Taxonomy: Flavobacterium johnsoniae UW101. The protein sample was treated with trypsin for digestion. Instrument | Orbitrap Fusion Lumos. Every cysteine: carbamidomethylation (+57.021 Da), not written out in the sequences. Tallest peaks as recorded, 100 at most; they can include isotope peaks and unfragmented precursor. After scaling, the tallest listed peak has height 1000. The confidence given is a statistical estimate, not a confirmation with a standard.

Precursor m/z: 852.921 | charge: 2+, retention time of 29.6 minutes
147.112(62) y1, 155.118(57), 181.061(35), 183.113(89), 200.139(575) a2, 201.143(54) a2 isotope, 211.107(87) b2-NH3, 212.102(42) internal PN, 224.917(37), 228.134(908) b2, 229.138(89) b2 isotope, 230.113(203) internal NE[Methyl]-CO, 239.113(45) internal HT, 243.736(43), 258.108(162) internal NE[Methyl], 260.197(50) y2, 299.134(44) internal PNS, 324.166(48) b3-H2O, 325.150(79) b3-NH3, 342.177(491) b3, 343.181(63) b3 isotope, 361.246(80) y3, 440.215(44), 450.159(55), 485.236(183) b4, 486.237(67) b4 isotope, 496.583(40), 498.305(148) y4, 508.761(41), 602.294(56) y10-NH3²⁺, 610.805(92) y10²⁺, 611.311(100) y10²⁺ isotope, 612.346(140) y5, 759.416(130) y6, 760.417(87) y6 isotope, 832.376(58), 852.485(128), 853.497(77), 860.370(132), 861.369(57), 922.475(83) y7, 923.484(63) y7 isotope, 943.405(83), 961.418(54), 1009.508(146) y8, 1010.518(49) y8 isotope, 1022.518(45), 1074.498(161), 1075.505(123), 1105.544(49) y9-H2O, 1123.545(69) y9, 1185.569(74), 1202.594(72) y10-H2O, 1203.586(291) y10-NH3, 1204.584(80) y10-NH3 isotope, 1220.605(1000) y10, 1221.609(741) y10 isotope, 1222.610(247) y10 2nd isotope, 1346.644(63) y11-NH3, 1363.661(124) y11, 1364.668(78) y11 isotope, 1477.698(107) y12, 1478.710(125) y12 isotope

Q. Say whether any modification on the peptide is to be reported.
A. Yes: methylation on E4.

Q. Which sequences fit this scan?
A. NLNE[Methyl]PNSYFNHTLK
Assignment confidence: 0.90

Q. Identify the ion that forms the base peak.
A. m/z 1220.605 is identified as y10, representing the last 10 residues (PNSYFNHTLK), charge 1+.